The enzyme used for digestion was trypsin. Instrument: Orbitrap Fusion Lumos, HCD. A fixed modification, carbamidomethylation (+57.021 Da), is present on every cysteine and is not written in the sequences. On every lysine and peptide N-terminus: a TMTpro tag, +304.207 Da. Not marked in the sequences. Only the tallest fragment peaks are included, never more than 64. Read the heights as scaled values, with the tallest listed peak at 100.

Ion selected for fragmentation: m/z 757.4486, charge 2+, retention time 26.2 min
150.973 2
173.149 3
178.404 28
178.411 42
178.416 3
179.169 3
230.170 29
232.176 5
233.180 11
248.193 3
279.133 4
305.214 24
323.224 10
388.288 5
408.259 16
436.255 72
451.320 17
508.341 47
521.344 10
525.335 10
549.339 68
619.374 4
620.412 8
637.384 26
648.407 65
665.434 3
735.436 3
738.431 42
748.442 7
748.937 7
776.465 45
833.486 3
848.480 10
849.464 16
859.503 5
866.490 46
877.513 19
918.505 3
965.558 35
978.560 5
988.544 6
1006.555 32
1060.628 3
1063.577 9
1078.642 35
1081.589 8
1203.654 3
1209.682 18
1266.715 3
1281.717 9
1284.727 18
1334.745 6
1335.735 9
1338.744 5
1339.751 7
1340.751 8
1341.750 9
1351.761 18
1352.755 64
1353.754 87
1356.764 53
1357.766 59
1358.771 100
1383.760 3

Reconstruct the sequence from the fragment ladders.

The precursor m/z of 757.4486 at charge 2+ translates to a neutral mass of 1512.883 Da.

y-ion ladder, read starting at the C-terminus, from H2O plus a proton (19.018):
y1 451.320: +432.302 = K(+304.21)
y2 508.341: +57.021 = G
y3 637.384: +129.043 = E
y4 738.431: +101.047 = T
y5 866.490: +128.059 = Q
y6 965.558: +99.068 = V
y7 1078.642: +113.084 = L/I
Delta mass, final y ion to intact peptide (MH+): 435.25 = M with the terminal +304.21

The b series is read from the N-terminus and starts from a proton (1.007):
b1 436.255: +435.248 = M with the terminal +304.21
b2 549.339: +113.084 = L/I
b3 648.407: +99.068 = V
b4 776.465: +128.058 = Q
b5 877.513: +101.048 = T
b6 1006.555: +129.042 = E
b7 1063.577: +57.022 = G
What remains between the final b ion and the whole peptide (MH+, less water)? 432.30 = K(+304.21)

MLVQTEGK matches; calculated mass 1512.883 Da. Note that the steps do not separate L from I.

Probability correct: 99%
Ion assignments:
- 451.320: y1
- 508.341: y2
- 637.384: y3
- 738.431: y4
- 866.490: y5
- 965.558: y6
- 1078.642: y7
- 436.255: b1
- 549.339: b2
- 648.407: b3
- 776.465: b4
- 877.513: b5
- 1006.555: b6
- 1063.577: b7
- 619.374: y3-H2O
- 848.480: y5-H2O
- 849.464: y5-NH3
- 1060.628: y7-H2O
- 859.503: b5-H2O
- 988.544: b6-H2O
- 408.259: a1
- 521.344: a2
- 620.412: a3
- 978.560: a6
- 748.442: precursor-H2O^2
- 748.937: precursor-NH3^2
- 305.214: whole tag